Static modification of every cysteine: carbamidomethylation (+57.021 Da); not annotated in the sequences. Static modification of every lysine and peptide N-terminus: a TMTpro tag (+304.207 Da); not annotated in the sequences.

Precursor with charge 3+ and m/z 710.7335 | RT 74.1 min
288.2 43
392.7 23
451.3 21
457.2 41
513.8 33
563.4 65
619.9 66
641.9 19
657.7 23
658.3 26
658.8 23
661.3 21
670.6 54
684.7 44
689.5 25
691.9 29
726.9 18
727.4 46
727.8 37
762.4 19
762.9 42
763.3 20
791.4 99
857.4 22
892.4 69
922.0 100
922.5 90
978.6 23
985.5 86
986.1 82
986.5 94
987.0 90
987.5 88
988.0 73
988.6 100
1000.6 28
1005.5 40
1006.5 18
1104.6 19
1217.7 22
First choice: RPPEEIVLTGGPYELR, very high
Molecular formula: C90[13C]7H157N23[15N]2O28
Share of listed intensity explained: 43%
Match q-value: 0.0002
Protein: Radical SAM protein (KY5_7297, A0A291QLJ1)
Taxon: Streptomyces formicae
Stretches of unproven order: R1-E4, P12-Y13
Fragment ions:
| m/z | ion |
|---|---|
| 288.2 | y2 |
| 392.7 | b4++ |
| 457.2 | b5++ |
| 513.8 | b6++ |
| 563.4 | b7++ |
| 619.9 | b8++ |
| 661.3 | b9-H2O++ |
| 670.6 | b9++ |
| 727.4 | b11++ |
| 791.4 | y7 |
| 857.4 | b13++ |
| 892.4 | y8 |
| 922.0 | b14++ |
| 978.6 | b15++ |
| 1005.5 | y9 |
| 1006.5 | y9 isotope |
| 1104.6 | y10 |
| 1217.7 | y11 |

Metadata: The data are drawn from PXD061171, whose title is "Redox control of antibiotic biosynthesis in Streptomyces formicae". The sample is from Streptomyces formicae. Experimental condition: material: whole-cell biomass; medium: SFM agar; time: 5 days growth. Digestion enzyme: trypsin. The spectra come from Orbitrap Eclipse, and fragmentation was by CID. Fragment masses are of low resolution, good to about 0.5 m/z.